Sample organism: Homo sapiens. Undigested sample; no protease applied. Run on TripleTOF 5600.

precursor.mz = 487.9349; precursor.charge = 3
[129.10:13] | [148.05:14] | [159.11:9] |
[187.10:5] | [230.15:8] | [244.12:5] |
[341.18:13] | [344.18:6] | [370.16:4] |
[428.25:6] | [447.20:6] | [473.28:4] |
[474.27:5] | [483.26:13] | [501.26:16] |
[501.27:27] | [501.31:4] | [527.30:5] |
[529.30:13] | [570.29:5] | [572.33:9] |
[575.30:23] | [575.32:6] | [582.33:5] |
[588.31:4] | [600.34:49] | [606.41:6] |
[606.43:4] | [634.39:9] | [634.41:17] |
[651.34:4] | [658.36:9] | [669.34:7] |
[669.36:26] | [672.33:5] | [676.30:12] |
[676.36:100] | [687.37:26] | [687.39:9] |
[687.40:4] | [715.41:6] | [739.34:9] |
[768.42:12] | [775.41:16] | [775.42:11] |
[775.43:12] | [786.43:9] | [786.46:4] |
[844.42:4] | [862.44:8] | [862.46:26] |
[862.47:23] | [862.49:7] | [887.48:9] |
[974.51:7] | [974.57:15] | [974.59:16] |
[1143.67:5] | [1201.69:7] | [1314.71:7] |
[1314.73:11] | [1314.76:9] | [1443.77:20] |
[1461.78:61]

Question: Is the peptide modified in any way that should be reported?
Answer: No, none.

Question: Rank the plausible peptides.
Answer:
#1 DGKSLVSVTKEGLE | firm, 99%

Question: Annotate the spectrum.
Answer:
mz,ion
676.36,y6
1461.78,prec
600.34,b6
501.27,b5
687.37,b7
862.46,y8
669.36,b7-H2O
575.30,y5
483.26,b5-H2O
529.30,y10-NH3(2+)
768.42,b8-H2O
1314.73,b13
775.42,y7
887.48,b9
786.43,b8
658.36,y6-H2O
572.33,y11-H2O(2+)
344.18,b7(2+)
447.20,y4
428.25,KEGL internal
582.33,b6-H2O
844.42,y8-H2O
473.28,a5